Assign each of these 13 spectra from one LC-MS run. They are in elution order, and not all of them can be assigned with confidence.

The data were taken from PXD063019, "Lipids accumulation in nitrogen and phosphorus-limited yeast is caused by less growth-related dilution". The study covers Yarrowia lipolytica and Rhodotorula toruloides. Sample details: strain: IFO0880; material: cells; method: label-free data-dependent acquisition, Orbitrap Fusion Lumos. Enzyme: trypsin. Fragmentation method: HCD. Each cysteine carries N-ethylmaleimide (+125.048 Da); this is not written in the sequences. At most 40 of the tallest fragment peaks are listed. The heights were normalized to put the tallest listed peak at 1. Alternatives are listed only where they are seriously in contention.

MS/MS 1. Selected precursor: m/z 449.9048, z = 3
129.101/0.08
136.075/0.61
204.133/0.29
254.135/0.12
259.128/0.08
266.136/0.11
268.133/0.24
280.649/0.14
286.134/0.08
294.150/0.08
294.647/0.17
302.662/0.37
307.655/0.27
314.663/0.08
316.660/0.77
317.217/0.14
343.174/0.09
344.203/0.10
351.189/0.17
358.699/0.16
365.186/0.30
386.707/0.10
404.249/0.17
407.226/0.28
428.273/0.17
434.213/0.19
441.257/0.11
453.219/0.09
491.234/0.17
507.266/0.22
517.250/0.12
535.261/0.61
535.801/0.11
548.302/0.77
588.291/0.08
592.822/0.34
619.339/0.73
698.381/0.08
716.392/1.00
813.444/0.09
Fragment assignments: 204.133 -> y2, 317.217 -> y3, 404.249 -> y4, 548.302 -> y6, 619.339 -> y7, 716.392 -> y8, 358.699 -> y8++, 813.444 -> y9, 407.226 -> y9++, 535.801 -> y11++, 592.822 -> y12++, 434.213 -> b3, 535.261 -> b4, 268.133 -> b4++, 316.660 -> b5++, 365.186 -> b6++, 129.101 -> y1-H2O, 698.381 -> y8-H2O, 517.250 -> b4-H2O, 259.128 -> b4-H2O++, 307.655 -> b5-H2O++, 507.266 -> a4, 136.075 -> imm(Y)
Peptide call: YNRTPPAGSSLGK
Certainty: 0.99
Elemental formula: C58H94N18O19 | Calculated monoisotopic mass: 1346.6943 Da | Explained intensity: 77% | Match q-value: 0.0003

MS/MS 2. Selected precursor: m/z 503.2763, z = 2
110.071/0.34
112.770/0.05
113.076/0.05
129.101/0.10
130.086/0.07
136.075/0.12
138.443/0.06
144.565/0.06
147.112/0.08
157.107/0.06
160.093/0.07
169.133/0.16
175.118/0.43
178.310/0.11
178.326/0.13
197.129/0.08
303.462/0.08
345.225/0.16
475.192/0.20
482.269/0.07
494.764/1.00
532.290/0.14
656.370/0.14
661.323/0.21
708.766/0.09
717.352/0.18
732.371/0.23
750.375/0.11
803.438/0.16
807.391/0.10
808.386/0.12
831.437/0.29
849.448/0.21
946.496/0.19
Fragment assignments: 175.118 -> y1, 345.225 -> y3, 750.375 -> y6, 849.448 -> y7, 532.290 -> b4, 661.323 -> b5, 732.371 -> b6, 831.437 -> b7, 157.107 -> y1-H2O, 803.438 -> a7, 494.764 -> parent-NH3++
Peptide call: RVFEEAVR
Certainty: 0.99
Elemental formula: C44H72N14O13 | Calculated monoisotopic mass: 1004.5403 Da | Explained intensity: 53% | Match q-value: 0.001

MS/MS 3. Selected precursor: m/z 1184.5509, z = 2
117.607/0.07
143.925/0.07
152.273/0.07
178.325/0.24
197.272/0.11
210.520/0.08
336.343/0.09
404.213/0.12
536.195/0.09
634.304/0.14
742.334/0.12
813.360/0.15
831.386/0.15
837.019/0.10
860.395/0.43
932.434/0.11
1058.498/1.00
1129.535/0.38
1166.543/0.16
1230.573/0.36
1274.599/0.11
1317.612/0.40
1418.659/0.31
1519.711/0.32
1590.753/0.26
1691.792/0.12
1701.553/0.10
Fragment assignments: 404.213 -> y4, 634.304 -> y6, 860.395 -> y8, 1058.498 -> y10, 1129.535 -> y11, 1230.573 -> y12, 1317.612 -> y13, 1418.659 -> y14, 1519.711 -> y15, 1590.753 -> y16, 1691.792 -> y17, 831.386 -> b10-H2O, 932.434 -> b11-H2O
Peptide call: AASASTSTTATTSTAPTPETEGAEK
Certainty: 0.90
Elemental formula: C95H158N26O44 | Calculated monoisotopic mass: 2367.0925 Da | Explained intensity: 72% | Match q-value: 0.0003

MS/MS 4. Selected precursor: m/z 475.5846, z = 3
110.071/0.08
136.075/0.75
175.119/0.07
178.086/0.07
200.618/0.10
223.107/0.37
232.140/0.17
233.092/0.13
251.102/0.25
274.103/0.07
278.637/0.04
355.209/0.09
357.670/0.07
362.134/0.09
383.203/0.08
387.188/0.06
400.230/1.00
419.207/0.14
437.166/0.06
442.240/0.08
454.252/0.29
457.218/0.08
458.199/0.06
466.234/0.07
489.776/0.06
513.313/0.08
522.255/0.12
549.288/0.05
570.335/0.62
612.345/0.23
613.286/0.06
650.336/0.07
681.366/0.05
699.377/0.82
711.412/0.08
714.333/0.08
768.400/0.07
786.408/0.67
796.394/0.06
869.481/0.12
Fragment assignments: 175.119 -> y1, 419.207 -> y3, 278.637 -> y4++, 613.286 -> y5, 714.333 -> y6, 357.670 -> y6++, 442.240 -> b4, 612.345 -> b6, 711.412 -> b7, 869.481 -> b9, 355.209 -> y3-CH4SO, 549.288 -> y5-CH4SO, 650.336 -> y6-CH4SO, 454.252 -> parent-CH4SO+++, 110.071 -> imm(H)
Peptide call: RGDILGVTGHPM[Oxidation]R
Certainty: 0.90
Elemental formula: C59H101N21O18S | Calculated monoisotopic mass: 1423.7354 Da | Explained intensity: 21% | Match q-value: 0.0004
Another precursor seems to contribute: YSEGLPGAR (2+), giving 251.102 -> b2, 400.230 -> y4, 437.166 -> b4, 513.313 -> y5, 570.335 -> y6, 699.377 -> y7, 786.408 -> y8

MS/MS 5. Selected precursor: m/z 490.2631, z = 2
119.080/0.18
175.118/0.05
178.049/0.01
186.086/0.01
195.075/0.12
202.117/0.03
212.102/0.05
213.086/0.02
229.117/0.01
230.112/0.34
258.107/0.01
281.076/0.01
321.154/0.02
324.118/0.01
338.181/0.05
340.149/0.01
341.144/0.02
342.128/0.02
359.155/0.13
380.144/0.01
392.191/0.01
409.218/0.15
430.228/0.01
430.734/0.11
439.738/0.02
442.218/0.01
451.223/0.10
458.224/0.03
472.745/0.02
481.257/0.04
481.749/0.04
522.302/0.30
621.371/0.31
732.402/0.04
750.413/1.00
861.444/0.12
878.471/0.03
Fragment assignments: 175.118 -> y1, 338.181 -> y2, 409.218 -> y3, 522.302 -> y4, 621.371 -> y5, 750.413 -> y6, 878.471 -> y7, 439.738 -> y7++, 230.112 -> b2, 359.155 -> b3, 458.224 -> b4, 321.154 -> y2-NH3, 392.191 -> y3-NH3, 732.402 -> y6-H2O, 861.444 -> y7-NH3, 430.734 -> y7-H2O++, 212.102 -> b2-H2O, 213.086 -> b2-NH3, 341.144 -> b3-H2O, 342.128 -> b3-NH3, 202.117 -> a2, 430.228 -> a4, 481.257 -> parent-H2O++, 481.749 -> parent-NH3++, 229.117 -> int EV, 258.107 -> int QE
Peptide call: TQEVLAYR
Certainty: 0.99
Elemental formula: C43H70N12O14 | Calculated monoisotopic mass: 978.5134 Da | Explained intensity: 86% | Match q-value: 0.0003

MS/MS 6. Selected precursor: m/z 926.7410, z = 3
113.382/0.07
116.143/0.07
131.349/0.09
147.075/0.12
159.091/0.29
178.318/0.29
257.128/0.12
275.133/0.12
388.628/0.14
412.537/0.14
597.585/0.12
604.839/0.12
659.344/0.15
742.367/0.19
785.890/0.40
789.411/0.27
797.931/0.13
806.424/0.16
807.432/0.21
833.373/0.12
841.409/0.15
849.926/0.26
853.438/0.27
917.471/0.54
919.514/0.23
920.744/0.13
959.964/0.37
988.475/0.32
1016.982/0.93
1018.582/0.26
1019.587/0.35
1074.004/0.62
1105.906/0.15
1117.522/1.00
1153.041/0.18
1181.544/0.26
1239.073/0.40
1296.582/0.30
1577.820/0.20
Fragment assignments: 742.367 -> y13++, 785.890 -> y14++, 849.926 -> y15++, 959.964 -> y17++, 988.475 -> y18++, 1016.982 -> y19++, 1074.004 -> y20++, 1117.522 -> y21++, 1153.041 -> y22++, 1181.544 -> y23++, 1239.073 -> y24++, 1296.582 -> y25++, 841.409 -> y15-NH3++, 920.744 -> parent-H2O+++, 159.091 -> imm(W)
Peptide call: WDDGASNGGGYQSPSAEYERPQGPPR
Certainty: 0.90
Elemental formula: C118H168N36O43 | Calculated monoisotopic mass: 2777.2066 Da | Explained intensity: 57% | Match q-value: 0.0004

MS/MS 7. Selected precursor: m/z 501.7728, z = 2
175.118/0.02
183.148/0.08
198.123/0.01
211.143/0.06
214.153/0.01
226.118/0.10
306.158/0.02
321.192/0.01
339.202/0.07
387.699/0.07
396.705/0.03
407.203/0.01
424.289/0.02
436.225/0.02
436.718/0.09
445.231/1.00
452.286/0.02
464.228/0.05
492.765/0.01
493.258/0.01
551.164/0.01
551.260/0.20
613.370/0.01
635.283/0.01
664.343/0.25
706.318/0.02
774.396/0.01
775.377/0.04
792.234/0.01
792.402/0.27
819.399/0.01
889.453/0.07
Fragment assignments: 175.118 -> y1, 306.158 -> y2, 407.203 -> y3, 464.228 -> y4, 551.260 -> y5, 664.343 -> y6, 792.402 -> y7, 396.705 -> y7++, 889.453 -> y8, 445.231 -> y8++, 211.143 -> b2, 339.202 -> b3, 452.286 -> b4, 774.396 -> y7-H2O, 775.377 -> y7-NH3, 387.699 -> y7-H2O++, 436.225 -> y8-H2O++, 436.718 -> y8-NH3++, 321.192 -> b3-H2O, 183.148 -> a2, 424.289 -> a4, 492.765 -> parent-H2O++, 493.258 -> parent-NH3++, 198.123 -> int PQ-CO, 226.118 -> int PQ
Peptide call: LPQLSGTMR
Certainty: 0.99
Elemental formula: C42H75N13O13S | Calculated monoisotopic mass: 1001.5328 Da | Explained intensity: 97% | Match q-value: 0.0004

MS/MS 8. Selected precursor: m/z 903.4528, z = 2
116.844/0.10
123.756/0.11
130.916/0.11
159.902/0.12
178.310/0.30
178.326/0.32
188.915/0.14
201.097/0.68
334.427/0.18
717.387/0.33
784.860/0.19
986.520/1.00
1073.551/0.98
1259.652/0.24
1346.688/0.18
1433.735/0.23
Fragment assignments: 717.387 -> y7, 986.520 -> y10, 1073.551 -> y11, 1259.652 -> y13, 1346.688 -> y14, 1433.735 -> y15
Peptide call: FGPASSSVSPATPSSTLGR
Certainty: 0.90
Elemental formula: C77H124N22O28 | Calculated monoisotopic mass: 1804.8955 Da | Explained intensity: 57% | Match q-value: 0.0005

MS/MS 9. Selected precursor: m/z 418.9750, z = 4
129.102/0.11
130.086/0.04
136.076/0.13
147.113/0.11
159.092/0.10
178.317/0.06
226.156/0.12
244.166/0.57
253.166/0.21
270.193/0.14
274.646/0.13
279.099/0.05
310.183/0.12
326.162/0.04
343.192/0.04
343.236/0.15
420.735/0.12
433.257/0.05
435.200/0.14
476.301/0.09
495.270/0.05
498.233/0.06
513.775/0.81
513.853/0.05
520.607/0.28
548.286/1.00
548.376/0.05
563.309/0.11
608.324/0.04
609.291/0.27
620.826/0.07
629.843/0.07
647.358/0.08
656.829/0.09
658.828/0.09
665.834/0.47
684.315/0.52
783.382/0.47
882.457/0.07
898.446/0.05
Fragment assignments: 147.113 -> y1, 244.166 -> y2, 343.236 -> y3, 420.735 -> y7++, 513.775 -> y8++, 563.309 -> y9++, 620.826 -> y10++, 520.607 -> y12+++, 270.193 -> b2, 433.257 -> b3, 548.286 -> b4, 274.646 -> b4++, 647.358 -> b5, 495.270 -> b7++, 608.324 -> b9++, 665.834 -> b10++, 129.102 -> y1-H2O, 130.086 -> y1-NH3, 226.156 -> y2-H2O, 253.166 -> b2-NH3, 656.829 -> b10-H2O++, 279.099 -> int YD, 343.192 -> int WR, 435.200 -> int RYD, 498.233 -> int RPED, 136.076 -> imm(Y), 159.092 -> imm(W)
Peptide call: IRYDVWRPEDVPK
Certainty: 0.99
Elemental formula: C77H117N21O21 | Calculated monoisotopic mass: 1671.8733 Da | Explained intensity: 73% | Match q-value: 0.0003

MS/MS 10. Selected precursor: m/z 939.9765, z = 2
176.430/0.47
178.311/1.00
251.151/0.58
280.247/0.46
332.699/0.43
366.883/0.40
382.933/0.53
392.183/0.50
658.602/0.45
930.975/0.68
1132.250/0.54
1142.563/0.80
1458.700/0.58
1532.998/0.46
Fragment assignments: 1142.563 -> y12, 1458.700 -> y16, 251.151 -> b2, 930.975 -> parent-H2O++
Peptide call: HLGIGATSPGEGPVAAMASR
Certainty: 0.60

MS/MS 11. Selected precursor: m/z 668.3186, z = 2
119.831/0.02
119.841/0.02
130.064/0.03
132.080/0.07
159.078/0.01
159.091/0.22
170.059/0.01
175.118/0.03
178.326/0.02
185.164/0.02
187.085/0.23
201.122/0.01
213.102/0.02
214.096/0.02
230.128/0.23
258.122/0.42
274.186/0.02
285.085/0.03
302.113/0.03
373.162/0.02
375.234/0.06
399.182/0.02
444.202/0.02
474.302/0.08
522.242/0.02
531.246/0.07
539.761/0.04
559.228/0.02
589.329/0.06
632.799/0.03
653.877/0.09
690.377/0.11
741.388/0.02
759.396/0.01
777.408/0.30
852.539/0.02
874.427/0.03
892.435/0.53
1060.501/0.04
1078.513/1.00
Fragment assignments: 175.118 -> y1, 274.186 -> y2, 375.234 -> y3, 474.302 -> y4, 589.329 -> y5, 690.377 -> y6, 777.408 -> y7, 892.435 -> y8, 1078.513 -> y9, 539.761 -> y9++, 632.799 -> y10++, 258.122 -> b2, 444.202 -> b3, 559.228 -> b4, 759.396 -> y7-H2O, 874.427 -> y8-H2O, 1060.501 -> y9-H2O, 531.246 -> y9-NH3++, 230.128 -> a2, 201.122 -> int VT, 302.113 -> int WD, 373.162 -> int WW, 159.091 -> imm(W)
Peptide call: AWWDSTDVTVR
Certainty: 0.99
Elemental formula: C60H86N16O19 | Calculated monoisotopic mass: 1334.6255 Da | Explained intensity: 84% | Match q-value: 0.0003

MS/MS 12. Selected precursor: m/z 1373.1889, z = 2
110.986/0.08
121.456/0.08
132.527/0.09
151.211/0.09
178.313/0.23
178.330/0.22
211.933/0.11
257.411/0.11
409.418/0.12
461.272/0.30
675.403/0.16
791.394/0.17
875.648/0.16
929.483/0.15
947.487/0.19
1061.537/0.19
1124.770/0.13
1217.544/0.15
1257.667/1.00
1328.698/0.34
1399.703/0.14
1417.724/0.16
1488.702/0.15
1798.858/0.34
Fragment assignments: 461.272 -> y5, 675.403 -> y7, 1061.537 -> y10, 1257.667 -> y12, 1328.698 -> y13, 1798.858 -> y18, 791.394 -> b8, 947.487 -> b10, 1488.702 -> b16, 929.483 -> b10-H2O
Peptide call: TGSATM[Oxidation]ILGVGNNNAAPVQEETLGGISK
Certainty: 0.90
Elemental formula: C114H193N33O43S | Calculated monoisotopic mass: 2744.3651 Da | Explained intensity: 62% | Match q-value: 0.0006

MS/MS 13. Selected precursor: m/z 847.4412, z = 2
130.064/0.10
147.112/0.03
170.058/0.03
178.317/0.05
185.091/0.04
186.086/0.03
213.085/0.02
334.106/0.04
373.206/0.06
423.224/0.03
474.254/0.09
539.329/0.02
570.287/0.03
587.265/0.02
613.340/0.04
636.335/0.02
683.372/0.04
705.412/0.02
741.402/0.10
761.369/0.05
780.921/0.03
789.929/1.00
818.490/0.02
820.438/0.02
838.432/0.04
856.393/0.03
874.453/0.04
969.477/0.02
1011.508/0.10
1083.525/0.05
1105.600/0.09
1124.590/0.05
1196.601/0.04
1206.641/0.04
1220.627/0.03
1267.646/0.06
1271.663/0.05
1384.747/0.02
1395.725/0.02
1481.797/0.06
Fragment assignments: 147.112 -> y1, 373.206 -> y3, 474.254 -> y4, 761.369 -> y7, 874.453 -> y8, 1011.508 -> y9, 1124.590 -> y10, 1271.663 -> y11, 636.335 -> y11++, 1384.747 -> y12, 1481.797 -> y13, 741.402 -> y13++, 789.929 -> y14++, 213.085 -> b2, 423.224 -> b4, 570.287 -> b5, 683.372 -> b6, 820.438 -> b7, 1105.600 -> b10, 1220.627 -> b11, 780.921 -> y14-H2O++, 185.091 -> a2, 838.432 -> parent-H2O++
Peptide call: DPPLFLHITADTPEK
Certainty: 0.99
Elemental formula: C78H120N18O24 | Calculated monoisotopic mass: 1692.8723 Da | Explained intensity: 76% | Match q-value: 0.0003